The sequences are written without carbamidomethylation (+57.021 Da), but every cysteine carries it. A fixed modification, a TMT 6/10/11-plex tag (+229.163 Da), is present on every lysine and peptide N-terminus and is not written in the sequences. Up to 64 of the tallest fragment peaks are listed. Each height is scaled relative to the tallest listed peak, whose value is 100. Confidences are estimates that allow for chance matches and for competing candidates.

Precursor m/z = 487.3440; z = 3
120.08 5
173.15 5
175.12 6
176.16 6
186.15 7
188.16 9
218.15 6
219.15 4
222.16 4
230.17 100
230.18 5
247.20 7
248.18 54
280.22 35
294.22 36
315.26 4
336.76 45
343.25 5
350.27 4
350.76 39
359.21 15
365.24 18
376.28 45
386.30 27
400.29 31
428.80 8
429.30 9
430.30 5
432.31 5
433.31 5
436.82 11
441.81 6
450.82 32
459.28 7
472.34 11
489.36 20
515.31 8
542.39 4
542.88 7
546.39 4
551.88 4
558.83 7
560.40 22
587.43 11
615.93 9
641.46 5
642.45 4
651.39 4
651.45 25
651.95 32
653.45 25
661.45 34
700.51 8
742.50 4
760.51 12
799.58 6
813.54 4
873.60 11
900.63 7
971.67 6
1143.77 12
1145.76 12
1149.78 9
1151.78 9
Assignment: KLVTAIK
P(correct): 99%
Other contenders: none found
Modified residues: only the fixed ones
Chemical formula: C60[13C]12H129N12[15N]3O15
Precursor error: -0.3 ppm
Share of listed intensity explained: 47%
Bond coverage: 6 of 6
Species: Rattus norvegicus
Measured neutral mass: 1459.010 Da
Order taken from the database: none
Marked peaks: y1 376.28 | y2 489.36 | y3 560.40 | y4 661.45 | y5 760.51 | y6 873.60 | b1 587.43 | b1++ 294.22 | b2 700.51 | b2++ 350.76 | b3 799.58 | b3++ 400.29 | b4 900.63 | b4++ 450.82 | b5 971.67 | b6++ 542.88 | y3-H2O 542.39 | y5-H2O 742.50 | b4-H2O++ 441.81 | whole tag 230.17

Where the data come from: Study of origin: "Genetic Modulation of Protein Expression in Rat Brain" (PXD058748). This one is from Rattus norvegicus. Conditions of this sample: material: whole brain. The protease here was trypsin. Peptides were fragmented with HCD and the spectra were recorded on Orbitrap Fusion.